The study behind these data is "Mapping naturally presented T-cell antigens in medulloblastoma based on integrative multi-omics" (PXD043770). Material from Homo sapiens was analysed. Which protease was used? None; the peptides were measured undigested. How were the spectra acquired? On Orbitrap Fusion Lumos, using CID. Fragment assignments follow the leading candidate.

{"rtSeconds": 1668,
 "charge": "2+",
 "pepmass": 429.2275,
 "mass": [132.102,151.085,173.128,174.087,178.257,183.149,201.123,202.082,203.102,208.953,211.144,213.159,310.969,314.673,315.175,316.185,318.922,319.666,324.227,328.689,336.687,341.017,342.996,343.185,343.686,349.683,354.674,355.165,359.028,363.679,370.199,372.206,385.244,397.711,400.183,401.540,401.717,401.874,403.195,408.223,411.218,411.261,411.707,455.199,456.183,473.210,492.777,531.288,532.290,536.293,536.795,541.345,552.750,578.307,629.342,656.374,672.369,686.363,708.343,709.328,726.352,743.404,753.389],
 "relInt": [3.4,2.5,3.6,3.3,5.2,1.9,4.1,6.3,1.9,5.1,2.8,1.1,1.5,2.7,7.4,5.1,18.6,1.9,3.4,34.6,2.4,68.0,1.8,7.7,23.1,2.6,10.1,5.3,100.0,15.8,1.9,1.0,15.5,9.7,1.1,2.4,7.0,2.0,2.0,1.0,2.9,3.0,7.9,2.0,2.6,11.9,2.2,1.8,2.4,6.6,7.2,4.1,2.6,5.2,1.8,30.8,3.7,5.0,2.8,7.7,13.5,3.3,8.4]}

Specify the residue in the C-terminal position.
Leucine or isoleucine [L/I].

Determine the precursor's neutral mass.
Applying (m/z − 1.00728) × 2 yields 856.440 Da.

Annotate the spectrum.
132.10: y1, 385.24: y4, 541.35: y5, 656.37: y6, 328.69: y6++, 743.40: y7, 372.21: y7++, 202.08: b2, 473.21: b4, 726.35: b7, 363.68: b7++, 213.16: y2-H2O, 455.20: b4-H2O, 456.18: b4-NH3, 708.34: b7-H2O, 709.33: b7-NH3, 354.67: b7-H2O++, 355.17: b7-NH3++, 174.09: a2

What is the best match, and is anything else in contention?
NSDRPGVL, probability 99%

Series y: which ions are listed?
y1, y4, y5, y6 and y7.

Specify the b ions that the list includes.
b2, b4 and b7.

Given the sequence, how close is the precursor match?
We calculate m/z 429.2274, so the error is +0.2 ppm.